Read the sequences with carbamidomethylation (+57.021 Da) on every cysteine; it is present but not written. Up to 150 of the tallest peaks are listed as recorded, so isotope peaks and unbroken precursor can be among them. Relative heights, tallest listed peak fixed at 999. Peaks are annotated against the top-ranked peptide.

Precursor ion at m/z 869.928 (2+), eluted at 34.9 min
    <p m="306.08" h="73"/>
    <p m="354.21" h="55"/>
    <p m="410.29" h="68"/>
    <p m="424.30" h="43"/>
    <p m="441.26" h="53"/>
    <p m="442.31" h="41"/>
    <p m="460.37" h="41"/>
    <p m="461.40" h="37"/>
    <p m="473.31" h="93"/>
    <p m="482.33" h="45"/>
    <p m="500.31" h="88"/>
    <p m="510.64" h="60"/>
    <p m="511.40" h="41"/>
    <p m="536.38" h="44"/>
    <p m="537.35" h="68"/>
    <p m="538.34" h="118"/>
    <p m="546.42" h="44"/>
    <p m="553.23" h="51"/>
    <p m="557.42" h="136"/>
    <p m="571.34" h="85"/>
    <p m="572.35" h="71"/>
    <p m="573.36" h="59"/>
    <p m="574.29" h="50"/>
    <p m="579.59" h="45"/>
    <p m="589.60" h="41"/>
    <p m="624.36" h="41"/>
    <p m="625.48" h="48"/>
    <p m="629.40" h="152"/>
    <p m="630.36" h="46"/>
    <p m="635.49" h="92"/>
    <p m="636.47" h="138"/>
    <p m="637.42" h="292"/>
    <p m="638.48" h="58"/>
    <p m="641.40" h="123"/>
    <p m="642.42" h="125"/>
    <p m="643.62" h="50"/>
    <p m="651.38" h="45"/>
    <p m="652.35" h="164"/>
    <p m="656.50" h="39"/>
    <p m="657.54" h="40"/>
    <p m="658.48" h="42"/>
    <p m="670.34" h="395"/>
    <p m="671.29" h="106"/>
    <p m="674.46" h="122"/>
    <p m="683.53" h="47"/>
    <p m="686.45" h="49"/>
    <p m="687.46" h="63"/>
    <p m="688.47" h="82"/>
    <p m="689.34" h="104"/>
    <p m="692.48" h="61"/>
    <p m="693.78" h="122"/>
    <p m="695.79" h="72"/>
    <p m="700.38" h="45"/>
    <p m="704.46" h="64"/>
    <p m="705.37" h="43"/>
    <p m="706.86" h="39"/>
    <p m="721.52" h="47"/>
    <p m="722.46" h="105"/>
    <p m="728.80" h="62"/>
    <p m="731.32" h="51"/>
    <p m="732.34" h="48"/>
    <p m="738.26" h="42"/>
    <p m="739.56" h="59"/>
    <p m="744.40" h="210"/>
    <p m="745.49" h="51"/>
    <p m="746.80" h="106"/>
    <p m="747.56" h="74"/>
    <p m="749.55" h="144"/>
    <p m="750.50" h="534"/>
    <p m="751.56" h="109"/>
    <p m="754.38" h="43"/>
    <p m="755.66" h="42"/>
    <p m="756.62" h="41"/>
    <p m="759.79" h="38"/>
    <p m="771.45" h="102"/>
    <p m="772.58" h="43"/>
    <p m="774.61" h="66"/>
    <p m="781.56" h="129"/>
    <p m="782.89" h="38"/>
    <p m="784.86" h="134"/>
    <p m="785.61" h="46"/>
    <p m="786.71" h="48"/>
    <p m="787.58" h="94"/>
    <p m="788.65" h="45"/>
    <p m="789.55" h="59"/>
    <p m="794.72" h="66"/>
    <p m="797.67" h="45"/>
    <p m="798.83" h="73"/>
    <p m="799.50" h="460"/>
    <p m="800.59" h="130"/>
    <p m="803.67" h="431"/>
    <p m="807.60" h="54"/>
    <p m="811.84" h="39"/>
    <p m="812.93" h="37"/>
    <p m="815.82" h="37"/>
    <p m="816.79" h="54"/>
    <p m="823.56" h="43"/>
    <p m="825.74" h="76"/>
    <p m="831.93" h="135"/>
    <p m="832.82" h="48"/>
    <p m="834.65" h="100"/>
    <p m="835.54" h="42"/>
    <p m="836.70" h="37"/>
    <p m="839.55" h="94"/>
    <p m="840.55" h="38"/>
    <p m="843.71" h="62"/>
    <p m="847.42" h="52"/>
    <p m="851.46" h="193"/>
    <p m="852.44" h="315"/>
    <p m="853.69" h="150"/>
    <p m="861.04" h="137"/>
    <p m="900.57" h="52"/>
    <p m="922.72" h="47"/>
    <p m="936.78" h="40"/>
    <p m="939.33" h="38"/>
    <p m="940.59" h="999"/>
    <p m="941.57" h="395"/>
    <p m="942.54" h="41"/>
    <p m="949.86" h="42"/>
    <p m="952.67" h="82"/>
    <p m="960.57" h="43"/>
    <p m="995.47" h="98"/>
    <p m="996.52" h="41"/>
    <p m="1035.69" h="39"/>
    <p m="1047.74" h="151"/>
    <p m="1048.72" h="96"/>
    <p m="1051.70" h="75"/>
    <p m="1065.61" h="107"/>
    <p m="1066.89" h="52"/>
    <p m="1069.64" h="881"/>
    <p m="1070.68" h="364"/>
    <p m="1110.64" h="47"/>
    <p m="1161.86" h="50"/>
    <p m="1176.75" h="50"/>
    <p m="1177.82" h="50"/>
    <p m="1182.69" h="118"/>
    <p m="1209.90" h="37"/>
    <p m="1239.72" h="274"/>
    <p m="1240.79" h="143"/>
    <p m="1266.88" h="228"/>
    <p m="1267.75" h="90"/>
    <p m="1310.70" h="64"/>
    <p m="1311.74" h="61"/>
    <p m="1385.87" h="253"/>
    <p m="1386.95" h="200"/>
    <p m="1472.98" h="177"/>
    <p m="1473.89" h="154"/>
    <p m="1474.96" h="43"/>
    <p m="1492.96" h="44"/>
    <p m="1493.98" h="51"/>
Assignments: 473.31 -> y4 | 482.33 -> b5-H2O | 500.31 -> b5 | 557.42 -> b6 | 629.40 -> y5 | 630.36 -> y5 M+1 | 642.42 -> a7 | 652.35 -> b7-H2O | 670.34 -> b7 | 671.29 -> b7 M+1 | 744.40 -> y6 | 745.49 -> y6 M+1 | 771.45 -> a8 | 781.56 -> b8-H2O | 799.50 -> b8 | 800.59 -> b8 M+1 | 803.67 -> b15²⁺ | 834.65 -> y15²⁺ | 861.04 -> precursor-H2O²⁺ | 940.59 -> y8 | 941.57 -> y8 M+1 | 995.47 -> b10 | 996.52 -> b10 M+1 | 1051.70 -> y9-H2O | 1069.64 -> y9 | 1070.68 -> y9 M+1 | 1110.64 -> b11 | 1182.69 -> y10 | 1239.72 -> y11 | 1240.79 -> y11 M+1 | 1310.70 -> y12 | 1311.74 -> y12 M+1 | 1492.96 -> b14
Proposed peptide: AVEEAGIEPVDRPEID
Confidence: almost certain
Not ruled out: -
Bond coverage: 11 of 15
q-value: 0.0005
Protein match: Trigger factor (tig, P80698)
Species: Bacillus subtilis
Neutral mass: 1737.841 Da
Termini: one end was not made by the enzyme

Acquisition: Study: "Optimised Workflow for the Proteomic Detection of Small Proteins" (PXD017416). Sample source (organism): Bacillus subtilis subsp. subtilis str. 168. The sample: strain: 168 trp+; material: cells (intracellular proteins); extract: Lys-C digest; method: LTQ Orbitrap Elite, CID. The peptide ions were fragmented by CID. Low-resolution MS/MS; allow 0.5 m/z on fragment masses.